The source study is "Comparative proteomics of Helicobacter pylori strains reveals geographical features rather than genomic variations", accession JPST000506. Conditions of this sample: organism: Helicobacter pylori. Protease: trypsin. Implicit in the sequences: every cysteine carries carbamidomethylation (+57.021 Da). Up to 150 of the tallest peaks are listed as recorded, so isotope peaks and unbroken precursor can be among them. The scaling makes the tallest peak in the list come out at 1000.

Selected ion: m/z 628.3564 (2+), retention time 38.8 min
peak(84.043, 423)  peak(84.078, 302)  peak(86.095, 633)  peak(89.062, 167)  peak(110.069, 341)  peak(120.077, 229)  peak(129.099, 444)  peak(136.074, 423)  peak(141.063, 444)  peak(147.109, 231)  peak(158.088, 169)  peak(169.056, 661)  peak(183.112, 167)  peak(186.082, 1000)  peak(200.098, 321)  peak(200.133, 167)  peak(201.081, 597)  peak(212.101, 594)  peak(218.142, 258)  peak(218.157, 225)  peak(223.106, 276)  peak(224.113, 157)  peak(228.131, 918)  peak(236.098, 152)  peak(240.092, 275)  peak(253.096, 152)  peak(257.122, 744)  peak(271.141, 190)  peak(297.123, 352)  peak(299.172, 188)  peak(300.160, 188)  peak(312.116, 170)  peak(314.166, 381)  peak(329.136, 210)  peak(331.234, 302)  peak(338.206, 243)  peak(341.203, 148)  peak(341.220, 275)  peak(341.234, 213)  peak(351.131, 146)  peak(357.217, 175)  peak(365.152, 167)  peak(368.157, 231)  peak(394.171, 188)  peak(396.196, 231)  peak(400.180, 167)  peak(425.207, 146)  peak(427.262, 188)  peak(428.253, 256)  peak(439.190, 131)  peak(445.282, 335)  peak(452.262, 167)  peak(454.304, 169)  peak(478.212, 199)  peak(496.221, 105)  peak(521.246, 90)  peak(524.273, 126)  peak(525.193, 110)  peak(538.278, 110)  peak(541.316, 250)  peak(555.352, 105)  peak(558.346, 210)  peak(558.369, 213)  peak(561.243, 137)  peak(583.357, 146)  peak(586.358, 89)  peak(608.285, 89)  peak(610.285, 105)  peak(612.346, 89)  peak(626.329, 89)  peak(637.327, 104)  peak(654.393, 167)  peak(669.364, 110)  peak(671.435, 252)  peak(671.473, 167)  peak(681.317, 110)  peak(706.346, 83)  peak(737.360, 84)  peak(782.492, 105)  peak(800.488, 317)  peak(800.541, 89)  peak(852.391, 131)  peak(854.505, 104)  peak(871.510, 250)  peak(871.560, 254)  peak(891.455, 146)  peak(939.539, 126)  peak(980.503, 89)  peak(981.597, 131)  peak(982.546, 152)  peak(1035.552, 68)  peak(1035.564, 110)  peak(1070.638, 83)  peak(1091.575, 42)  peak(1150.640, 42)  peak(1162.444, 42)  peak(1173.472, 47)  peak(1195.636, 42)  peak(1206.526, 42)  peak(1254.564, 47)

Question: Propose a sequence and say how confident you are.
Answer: ANAQAEILNLAK (99%)

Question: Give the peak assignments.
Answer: 84.043 imm(E-H2O), 84.078 imm(K-NH3), 86.095 imm(L/I), 129.099 y1-H2O, 147.109 y1, 158.088 a2, 169.056 b2-NH3, 186.082 b2, 218.157 y2, 240.092 b3-NH3, 257.122 b3, 271.141 internal AQA, 299.172 internal NLA, 314.166 internal AEI, 331.234 y3, 341.220 internal ILN, 368.157 b4-NH3, 400.180 internal AQAE, 427.262 y8-H2O^2+, 428.253 y4-NH3, 439.190 b5-NH3, 445.282 y4, 454.304 internal ILNL, 541.316 y5-NH3, 558.369 y5, 654.393 y6-NH3, 671.435 y6, 681.317 b7-NH3, 782.492 y7-H2O, 800.488 y7, 854.505 y8-NH3, 871.510 y8, 981.597 y9-H2O, 982.546 y9-NH3, 1070.638 y10, 1091.575 b11-H2O